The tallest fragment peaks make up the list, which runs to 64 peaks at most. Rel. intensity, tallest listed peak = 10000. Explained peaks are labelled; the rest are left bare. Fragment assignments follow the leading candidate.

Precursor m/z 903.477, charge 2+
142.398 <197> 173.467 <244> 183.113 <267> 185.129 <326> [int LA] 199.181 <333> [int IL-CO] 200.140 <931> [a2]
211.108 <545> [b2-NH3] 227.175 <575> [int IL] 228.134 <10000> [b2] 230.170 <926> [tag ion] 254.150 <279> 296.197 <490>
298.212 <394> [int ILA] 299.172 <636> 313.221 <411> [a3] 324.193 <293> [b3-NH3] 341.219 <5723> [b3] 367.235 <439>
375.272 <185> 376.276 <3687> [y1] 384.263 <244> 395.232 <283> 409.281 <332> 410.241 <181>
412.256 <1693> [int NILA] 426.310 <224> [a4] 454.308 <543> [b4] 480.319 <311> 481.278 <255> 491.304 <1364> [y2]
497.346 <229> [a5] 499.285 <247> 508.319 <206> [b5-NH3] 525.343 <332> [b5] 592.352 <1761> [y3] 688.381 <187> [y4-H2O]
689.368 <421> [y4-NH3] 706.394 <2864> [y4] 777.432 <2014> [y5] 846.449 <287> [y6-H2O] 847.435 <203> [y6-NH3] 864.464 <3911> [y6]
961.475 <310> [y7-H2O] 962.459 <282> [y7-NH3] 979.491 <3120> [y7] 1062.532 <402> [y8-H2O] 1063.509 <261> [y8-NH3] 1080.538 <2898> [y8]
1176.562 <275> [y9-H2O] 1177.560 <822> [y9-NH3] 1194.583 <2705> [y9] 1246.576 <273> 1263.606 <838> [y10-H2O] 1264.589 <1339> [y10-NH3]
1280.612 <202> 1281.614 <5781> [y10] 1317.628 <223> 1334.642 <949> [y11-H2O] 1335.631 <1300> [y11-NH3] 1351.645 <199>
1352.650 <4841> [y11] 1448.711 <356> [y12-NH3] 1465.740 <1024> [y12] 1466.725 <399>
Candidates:
- INILASNTDSANTDK(tmt) | 0.99
Molecular formula: C72[13C]4H129N20[15N]O29
Calculated monoisotopic mass: 1804.9370 Da
Share of listed intensity explained: 92%
Bonds covered: 13 of 14

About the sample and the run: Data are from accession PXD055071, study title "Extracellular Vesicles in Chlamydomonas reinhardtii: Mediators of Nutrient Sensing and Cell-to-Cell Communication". Source species: Chlamydomonas reinhardtii. Experimental condition: material: extracellular vesicles from culture medium. Protein digestion was performed with trypsin. For these measurements the instrument was Orbitrap Fusion and fragmentation was done by HCD.